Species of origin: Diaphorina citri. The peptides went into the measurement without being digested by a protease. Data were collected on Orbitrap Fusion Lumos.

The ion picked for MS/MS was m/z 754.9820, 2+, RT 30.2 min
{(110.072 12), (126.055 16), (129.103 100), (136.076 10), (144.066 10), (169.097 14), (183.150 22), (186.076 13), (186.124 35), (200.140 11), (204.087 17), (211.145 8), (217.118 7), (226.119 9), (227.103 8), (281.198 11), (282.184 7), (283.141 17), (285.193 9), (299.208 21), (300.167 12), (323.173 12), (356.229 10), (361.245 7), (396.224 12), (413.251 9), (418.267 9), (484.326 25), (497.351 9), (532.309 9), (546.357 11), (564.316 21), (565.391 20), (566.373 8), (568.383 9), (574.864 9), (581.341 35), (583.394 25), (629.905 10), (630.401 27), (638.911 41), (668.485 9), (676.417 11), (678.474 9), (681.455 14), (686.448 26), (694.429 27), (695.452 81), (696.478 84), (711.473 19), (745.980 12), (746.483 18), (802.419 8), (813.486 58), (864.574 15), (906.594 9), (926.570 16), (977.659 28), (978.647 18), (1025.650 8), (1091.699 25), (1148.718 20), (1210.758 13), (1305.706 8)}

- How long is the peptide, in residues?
  Residue count: 15.

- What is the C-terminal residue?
  Threonine (T)

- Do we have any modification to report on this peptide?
  No, nothing to report.

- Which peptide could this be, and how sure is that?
  #1 KAVGKVIPALNGKLT (99%)

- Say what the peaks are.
  169.097 internal PA
183.150 internal IP-CO
186.124 internal GK
200.140 b2+
211.145 internal IP
281.198 b3-H2O+
282.184 b3-NH3+
285.193 internal VGK
299.208 b3+
300.167 internal NGK
356.229 b4+
361.245 y3+
396.224 internal PALN
413.251 internal LNGK
418.267 y4+
484.326 b5+
532.309 y5+
546.357 b11++
566.373 b6-NH3+
574.864 b12++
581.341 internal PALNGK
583.394 b6+
629.905 b13-H2O++
630.401 b13-NH3++
638.911 b13++
668.485 a7+
678.474 b7-H2O+
686.448 b14-H2O++
695.452 b14++
696.478 b7+
745.980 parent-H2O++
746.483 parent-H2O++ isotope
813.486 y8+
864.574 b9+
926.570 y9+
977.659 b10+
1091.699 b11+
1148.718 b12+
1210.758 y12+